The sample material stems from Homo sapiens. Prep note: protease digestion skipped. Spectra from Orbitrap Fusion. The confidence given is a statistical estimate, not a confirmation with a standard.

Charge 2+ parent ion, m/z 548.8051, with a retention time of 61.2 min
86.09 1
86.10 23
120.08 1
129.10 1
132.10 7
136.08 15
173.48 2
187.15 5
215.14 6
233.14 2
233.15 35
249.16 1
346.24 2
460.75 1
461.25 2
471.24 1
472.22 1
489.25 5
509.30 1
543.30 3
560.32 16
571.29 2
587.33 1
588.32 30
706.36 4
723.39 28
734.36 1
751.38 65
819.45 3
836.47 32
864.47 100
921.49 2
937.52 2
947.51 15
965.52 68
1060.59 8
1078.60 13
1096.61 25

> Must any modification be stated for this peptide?
No modification to report.

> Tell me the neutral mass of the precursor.
Computed: 1095.596 Da. Method: (m/z − 1.00728) × 2.

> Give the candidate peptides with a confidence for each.
RTSGSVYITL
Estimated confidence: 0.99

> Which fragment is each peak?
132.10 -> y1 | 233.15 -> y2 | 346.24 -> y3 | 509.30 -> y4 | 489.25 -> b5 | 588.32 -> b6 | 751.38 -> b7 | 864.47 -> b8 | 965.52 -> b9 | 215.14 -> y2-H2O | 471.24 -> b5-H2O | 472.22 -> b5-NH3 | 571.29 -> b6-NH3 | 734.36 -> b7-NH3 | 947.51 -> b9-H2O | 461.25 -> a5 | 560.32 -> a6 | 723.39 -> a7 | 836.47 -> a8 | 937.52 -> a9 | 1096.61 -> parent | 86.10 -> immonium L/I | 136.08 -> immonium Y

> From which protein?
Signal recognition particle 14 kDa protein (SRP14, P37108), residues 21 to 30.

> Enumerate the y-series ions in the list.
y1, y2, y3 and y4.

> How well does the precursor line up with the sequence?
Using the theoretical m/z of 548.8035, one obtains an error of +2.9 ppm.